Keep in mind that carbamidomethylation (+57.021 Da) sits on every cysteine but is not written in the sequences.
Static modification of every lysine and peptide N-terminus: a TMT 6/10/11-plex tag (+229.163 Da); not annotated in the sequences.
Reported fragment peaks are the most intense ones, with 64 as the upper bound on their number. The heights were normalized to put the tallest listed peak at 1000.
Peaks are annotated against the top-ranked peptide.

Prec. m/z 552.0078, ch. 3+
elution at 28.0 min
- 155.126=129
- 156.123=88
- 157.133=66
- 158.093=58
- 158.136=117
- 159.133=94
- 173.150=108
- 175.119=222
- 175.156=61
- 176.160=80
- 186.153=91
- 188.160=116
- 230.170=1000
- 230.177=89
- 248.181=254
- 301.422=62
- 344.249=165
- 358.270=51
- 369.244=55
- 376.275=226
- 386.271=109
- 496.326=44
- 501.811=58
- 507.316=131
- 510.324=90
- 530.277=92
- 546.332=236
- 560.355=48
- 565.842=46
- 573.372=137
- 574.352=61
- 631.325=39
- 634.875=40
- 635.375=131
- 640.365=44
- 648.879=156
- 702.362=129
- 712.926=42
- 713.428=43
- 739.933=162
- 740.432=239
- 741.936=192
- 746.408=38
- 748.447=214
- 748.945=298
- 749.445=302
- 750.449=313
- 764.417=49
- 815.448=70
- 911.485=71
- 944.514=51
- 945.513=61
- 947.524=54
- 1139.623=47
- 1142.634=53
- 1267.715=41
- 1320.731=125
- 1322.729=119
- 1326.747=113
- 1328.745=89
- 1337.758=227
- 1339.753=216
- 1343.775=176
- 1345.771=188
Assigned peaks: 230.170: tag ion, 376.275: y1, 386.271: b1, 501.811: b4-NH3(2+), 507.316: y2, 510.324: b4(2+), 546.332: precursor-NH3(3+), 565.842: b5-NH3(2+), 574.352: b5(2+), 634.875: y6(2+), 635.375: y3, 746.408: y4-H2O, 764.417: y4, 911.485: y5
Peptide matches:
* RKFEQMK (0.99)
Modifications: only the fixed ones
Theoretical neutral mass: 1653.0005 Da
Intensity explained: 27%
Cleavages seen: 6 of 6
Source protein: Polyadenylate-binding protein 1 (Pabpc1, P29341)
Measured neutral mass: 1653.002 Da
Order not shown by the fragments: none
Probably mixed in: QGDTAILR (2+, m/z 551.83): 175.119: y1, 530.277: b3, 573.372: y5, 631.325: b4, 702.362: b5, 815.448: b6

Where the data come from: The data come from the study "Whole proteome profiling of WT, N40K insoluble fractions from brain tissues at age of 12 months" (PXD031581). Sampled organism(s): Mus musculus. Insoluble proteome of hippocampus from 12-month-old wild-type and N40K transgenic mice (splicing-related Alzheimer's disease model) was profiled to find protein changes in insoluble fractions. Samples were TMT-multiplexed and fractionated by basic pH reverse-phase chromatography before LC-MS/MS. Sample details: run type: fraction series; material: hippocampus; time: 12 months of age; extract: RIPA-insoluble fraction (8 M urea, 2% SDS); tmt mix: wild type and N40K transgenic; fraction: 30. enzyme=trypsin. The measurements used Q Exactive HF as the mass spectrometer and HCD for fragmentation.